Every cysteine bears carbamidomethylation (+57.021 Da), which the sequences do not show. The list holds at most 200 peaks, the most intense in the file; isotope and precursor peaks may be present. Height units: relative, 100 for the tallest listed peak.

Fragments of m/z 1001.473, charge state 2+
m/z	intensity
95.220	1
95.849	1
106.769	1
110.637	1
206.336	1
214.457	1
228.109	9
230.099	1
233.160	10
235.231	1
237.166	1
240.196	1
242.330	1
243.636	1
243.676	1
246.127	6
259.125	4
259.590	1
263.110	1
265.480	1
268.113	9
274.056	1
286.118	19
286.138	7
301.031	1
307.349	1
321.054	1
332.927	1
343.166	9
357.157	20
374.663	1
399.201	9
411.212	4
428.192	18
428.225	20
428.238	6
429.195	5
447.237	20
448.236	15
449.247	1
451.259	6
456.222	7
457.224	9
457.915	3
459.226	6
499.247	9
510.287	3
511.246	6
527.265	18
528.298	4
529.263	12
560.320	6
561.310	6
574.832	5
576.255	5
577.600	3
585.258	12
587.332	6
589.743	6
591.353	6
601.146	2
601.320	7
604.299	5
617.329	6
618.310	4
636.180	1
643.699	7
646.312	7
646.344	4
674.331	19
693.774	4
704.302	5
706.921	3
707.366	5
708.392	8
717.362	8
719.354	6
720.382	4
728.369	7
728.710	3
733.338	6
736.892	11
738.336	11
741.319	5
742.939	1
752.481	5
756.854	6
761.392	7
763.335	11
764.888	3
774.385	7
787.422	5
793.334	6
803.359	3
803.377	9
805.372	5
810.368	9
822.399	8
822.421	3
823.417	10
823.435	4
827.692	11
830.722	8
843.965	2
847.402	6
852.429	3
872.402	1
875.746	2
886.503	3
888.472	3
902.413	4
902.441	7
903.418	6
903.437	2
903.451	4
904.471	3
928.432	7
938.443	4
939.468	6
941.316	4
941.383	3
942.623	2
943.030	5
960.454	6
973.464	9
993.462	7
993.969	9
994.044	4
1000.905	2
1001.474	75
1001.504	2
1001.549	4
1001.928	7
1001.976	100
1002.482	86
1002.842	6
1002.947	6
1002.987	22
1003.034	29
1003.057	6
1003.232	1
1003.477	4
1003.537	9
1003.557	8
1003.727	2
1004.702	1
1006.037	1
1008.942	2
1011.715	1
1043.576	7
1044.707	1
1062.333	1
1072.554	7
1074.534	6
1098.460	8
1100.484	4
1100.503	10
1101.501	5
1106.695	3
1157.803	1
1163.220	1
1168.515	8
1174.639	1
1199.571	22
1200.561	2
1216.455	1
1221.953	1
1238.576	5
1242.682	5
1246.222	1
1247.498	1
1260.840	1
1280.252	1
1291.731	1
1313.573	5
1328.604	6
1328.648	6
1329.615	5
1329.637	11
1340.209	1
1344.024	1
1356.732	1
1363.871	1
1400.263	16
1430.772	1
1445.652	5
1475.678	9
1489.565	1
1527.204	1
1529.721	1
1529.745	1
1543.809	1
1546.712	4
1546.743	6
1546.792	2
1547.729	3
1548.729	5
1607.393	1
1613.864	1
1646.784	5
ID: GPMAVAFEVYDDFLHYK (confident)
PTMs: none
Chemical formula: C95H132N20O26S
Share of listed intensity explained: 25%
Cleavages seen: 11 of 16
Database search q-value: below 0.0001
Species: Homo sapiens
Neutral mass: 2000.931 Da
Specificity: one end was not made by the enzyme
Order not fixed by the main ion series: G1-M3, Y10-D11, D12-F13, H15-Y16
Peak annotations: p^2+ 1001.474 | y9 1199.571 | b4 357.157 | y3 447.237 | b3 286.118 | b7 674.331 | b6 527.265 | y11^2+ 738.336 | y8 1100.503 | internal PMAV 399.201 | b8 803.377 | b3-H2O 268.113 | y11 1475.678 | y6 822.399 | b5 456.222 | b9 902.441 | b16^2+ 928.432 | y10 1328.604 | y4 560.320 | y6-NH3 805.372 | y8 isotope 1101.501 | y10 isotope 1329.615 | y12 1546.712 | b9 isotope 903.451 | b9 isotope 903.437 | y12-NH3 1529.721

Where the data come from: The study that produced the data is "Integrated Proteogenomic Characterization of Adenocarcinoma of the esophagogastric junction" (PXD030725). Sample species: Homo sapiens. Experimental condition: material: esophagogastric junction tissue. The digestion used trypsin. Instrument for these spectra: autoflex.